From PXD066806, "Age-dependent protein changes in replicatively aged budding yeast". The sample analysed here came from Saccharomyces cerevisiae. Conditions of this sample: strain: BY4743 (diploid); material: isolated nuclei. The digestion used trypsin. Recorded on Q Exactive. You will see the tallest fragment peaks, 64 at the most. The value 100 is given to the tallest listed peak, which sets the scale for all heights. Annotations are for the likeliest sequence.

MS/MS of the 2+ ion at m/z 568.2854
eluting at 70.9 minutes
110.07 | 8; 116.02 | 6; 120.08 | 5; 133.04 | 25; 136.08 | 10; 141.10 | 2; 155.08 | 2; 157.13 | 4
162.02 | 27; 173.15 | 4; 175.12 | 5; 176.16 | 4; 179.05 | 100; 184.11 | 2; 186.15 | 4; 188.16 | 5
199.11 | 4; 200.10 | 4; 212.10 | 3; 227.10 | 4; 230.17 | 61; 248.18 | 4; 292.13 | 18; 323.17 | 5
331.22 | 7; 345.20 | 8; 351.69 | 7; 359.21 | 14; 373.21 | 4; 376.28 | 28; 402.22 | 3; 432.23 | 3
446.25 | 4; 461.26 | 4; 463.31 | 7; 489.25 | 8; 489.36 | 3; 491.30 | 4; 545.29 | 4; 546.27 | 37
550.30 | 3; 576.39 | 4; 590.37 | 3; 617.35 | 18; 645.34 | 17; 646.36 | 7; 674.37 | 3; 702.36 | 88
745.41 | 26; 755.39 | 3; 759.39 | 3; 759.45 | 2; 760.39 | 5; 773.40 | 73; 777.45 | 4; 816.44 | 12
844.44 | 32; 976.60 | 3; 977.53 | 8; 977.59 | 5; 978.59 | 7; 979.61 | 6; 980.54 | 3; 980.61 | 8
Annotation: [(133.04, "imm. C(cam)"), (179.05, "y1"), (200.10, "int(GAA)"), (230.17, "whole tag"), (292.13, "y2"), (345.20, "b1"), (402.22, "b2"), (461.26, "a3"), (489.25, "b3"), (546.27, "b4"), (617.35, "a5"), (645.34, "b5"), (674.37, "a6"), (702.36, "b6"), (745.41, "a7"), (755.39, "b7-H2O"), (773.40, "b7"), (816.44, "a8"), (844.44, "b8")]
Shortlist:
- [TMT6plex]-DGSGVGAALC[Carbamidomethyl]: 99%
Monoisotopic mass: 1134.5542 Da | Precursor error: +1.8 ppm | Observed mass: 1134.556 Da | Specificity: one end was not made by the enzyme | Order not fixed by the main ion series: none